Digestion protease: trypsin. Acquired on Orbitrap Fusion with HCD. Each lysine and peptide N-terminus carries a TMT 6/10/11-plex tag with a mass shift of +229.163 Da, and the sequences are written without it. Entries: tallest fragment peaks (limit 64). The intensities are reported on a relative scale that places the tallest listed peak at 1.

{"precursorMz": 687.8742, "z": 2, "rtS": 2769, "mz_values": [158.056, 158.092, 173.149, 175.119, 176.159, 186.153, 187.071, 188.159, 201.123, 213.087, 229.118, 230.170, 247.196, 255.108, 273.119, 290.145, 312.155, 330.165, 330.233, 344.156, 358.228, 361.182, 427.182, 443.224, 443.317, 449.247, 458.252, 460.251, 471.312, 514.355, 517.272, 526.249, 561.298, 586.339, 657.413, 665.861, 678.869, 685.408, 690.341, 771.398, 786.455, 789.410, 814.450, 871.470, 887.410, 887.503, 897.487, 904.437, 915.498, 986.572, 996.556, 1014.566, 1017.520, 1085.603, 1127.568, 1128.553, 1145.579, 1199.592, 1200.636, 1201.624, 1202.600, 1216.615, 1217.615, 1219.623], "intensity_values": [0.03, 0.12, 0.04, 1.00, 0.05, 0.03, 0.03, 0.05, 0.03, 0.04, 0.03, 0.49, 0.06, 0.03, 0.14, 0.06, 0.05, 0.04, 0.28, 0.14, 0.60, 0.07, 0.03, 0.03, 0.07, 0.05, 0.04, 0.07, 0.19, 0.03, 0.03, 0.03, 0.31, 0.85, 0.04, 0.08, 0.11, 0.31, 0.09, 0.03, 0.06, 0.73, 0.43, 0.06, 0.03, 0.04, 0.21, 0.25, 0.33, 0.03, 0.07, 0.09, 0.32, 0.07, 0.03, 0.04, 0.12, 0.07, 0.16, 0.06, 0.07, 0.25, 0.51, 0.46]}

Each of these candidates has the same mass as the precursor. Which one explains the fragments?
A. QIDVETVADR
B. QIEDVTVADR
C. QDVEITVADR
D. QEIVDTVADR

The answer is A, QIDVETVADR.

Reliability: high
Peak identities: y1-NH3 158.092, y1 175.119, internal-AD 187.071, internal-TV 201.123, internal-ID 229.118, tag ion 230.170, y2-NH3 273.119, y2 290.145, internal-VET-H2O 312.155, internal-VET 330.165, a1 330.233, y3-NH3 344.156, b1 358.228, y3 361.182, y4-NH3 443.224, a2 443.317, y4 460.251, b2 471.312, y5 561.298, b3 586.339, a4 657.413, parent-H2O(2+) 678.869, b4 685.408, y6 690.341, y7-H2O 771.398, a5 786.455, y7 789.410, b5 814.450, y8-NH3 887.410, a6 887.503, b6-H2O 897.487, y8 904.437, b6 915.498, a7 986.572, b7-H2O 996.556, b7 1014.566, y9 1017.520, b8 1085.603, b9 1200.636